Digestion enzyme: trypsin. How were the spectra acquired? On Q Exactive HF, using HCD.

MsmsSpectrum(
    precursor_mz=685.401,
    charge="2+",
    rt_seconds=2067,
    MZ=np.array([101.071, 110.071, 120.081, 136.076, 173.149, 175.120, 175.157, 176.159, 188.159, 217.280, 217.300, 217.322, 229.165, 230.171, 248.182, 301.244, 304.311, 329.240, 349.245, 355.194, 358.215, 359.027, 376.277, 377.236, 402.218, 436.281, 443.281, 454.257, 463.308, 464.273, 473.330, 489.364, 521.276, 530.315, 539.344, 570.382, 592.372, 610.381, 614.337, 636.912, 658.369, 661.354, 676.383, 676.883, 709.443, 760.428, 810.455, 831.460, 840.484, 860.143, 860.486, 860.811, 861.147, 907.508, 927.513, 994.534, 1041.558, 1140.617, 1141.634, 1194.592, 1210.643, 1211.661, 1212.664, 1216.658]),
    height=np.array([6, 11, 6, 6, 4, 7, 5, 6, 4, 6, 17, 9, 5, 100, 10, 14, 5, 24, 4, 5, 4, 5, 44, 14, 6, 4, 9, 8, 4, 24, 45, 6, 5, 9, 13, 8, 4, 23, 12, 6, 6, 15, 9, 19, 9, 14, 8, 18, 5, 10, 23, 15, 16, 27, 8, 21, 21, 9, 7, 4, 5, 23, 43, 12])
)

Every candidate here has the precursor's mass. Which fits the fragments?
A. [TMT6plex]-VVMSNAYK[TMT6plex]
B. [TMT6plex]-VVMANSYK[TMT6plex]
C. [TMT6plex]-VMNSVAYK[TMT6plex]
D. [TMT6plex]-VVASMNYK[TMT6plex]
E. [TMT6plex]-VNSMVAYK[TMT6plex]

Answer: E
b and y ions with a match: 9 for A, 7 for B, 11 for C, 7 for D and 15 for E.

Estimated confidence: very strong
Ion assignments: 136.076: immonium Y | 230.171: cleaved tag | 301.244: a1+ | 329.240: b1+ | 376.277: y1+ | 443.281: b2+ | 521.276: y7++ | 530.315: b3+ | 539.344: y2+ | 610.381: y3+ | 661.354: b4+ | 676.383: prec-H2O++ | 676.883: prec-NH3++ | 709.443: y4+ | 760.428: b5+ | 831.460: b6+ | 840.484: y5+ | 927.513: y6+ | 994.534: b7+ | 1041.558: y7+